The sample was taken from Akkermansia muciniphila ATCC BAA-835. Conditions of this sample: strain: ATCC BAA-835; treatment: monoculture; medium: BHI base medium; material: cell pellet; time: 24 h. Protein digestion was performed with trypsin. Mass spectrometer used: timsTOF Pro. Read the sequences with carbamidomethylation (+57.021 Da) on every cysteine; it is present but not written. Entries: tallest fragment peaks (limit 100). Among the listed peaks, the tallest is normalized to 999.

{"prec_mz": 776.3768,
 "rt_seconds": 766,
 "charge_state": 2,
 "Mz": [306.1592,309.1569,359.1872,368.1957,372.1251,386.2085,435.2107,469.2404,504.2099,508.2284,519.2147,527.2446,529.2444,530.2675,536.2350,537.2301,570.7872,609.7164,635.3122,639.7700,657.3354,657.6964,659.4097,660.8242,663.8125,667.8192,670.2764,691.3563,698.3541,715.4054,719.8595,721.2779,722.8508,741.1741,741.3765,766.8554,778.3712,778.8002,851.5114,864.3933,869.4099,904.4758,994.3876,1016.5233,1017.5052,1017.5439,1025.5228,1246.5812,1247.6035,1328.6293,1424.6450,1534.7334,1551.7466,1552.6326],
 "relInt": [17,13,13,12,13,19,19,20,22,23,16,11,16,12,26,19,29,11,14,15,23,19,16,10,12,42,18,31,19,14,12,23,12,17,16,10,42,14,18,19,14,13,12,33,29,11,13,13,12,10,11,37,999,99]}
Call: KDEYPQTAAIEMR (long shot, 25%); else something else (likely, 75%)
Neutral mass: 1550.739 Da
Explained peaks: 306.1592 = y2 | 435.2107 = y3 | 519.2147 = b4-NH3 | 530.2675 = y4-H2O | 536.2350 = b4 | 1016.5233 = y9 | 1246.5812 = b11 | 1551.7466 = p